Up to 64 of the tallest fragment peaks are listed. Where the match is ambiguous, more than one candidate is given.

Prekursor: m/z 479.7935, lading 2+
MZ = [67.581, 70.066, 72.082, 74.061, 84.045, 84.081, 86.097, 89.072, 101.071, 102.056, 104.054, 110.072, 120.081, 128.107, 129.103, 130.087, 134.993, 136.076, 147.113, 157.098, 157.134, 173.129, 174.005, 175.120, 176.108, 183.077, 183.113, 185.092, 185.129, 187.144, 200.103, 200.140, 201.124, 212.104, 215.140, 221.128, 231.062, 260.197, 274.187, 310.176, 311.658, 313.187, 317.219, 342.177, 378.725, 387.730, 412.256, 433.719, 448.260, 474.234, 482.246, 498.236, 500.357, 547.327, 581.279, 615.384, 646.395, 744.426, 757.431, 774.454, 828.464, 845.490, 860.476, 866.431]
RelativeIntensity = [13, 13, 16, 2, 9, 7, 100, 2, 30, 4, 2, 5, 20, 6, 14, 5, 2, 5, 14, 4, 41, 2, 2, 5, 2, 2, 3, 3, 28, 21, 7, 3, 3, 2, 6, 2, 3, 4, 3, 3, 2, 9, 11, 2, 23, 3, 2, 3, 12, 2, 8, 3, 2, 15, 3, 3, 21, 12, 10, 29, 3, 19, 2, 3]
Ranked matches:
- LAQVVMGIK (very high)
Elemental formula: C43H79N11O11S
Theoretical neutral mass: 957.5681 Da
Precursor mass error: +4.5 ppm
Explained intensity: 66%
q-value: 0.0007
Order not shown by the fragments: none
Identified fragments: V immonium at 72.082 | Q-17 immonium at 84.045 | K-17 immonium at 84.081 | L/I immonium at 86.097 | Q immonium at 101.071 | M immonium at 104.054 | y1-18 at 129.103 | y1-17 at 130.087 | y1 at 147.113 | a2 at 157.134 | b2 at 185.129 | int AQ at 200.103 | y2 at 260.197 | b3 at 313.187 | y3 at 317.219 | y7^2+ at 387.730 | b4 at 412.256 | y4 at 448.260 | y5 at 547.327 | y6 at 646.395 | y7-17 at 757.431 | y7 at 774.454 | y8-17 at 828.464 | y8 at 845.490

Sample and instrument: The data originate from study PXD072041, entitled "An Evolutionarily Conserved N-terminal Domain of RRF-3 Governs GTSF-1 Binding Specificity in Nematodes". The study's record names Caenorhabditis briggsae and Pristionchus pacificus. Sample conditions: material: whole animals (gravid adults); genotype: wild type; treatment: IgG control (rabbit IgG); time: adult; extract: immunoprecipitation. Peptides were generated by digestion with trypsin. Acquisition: HCD on Q Exactive Plus.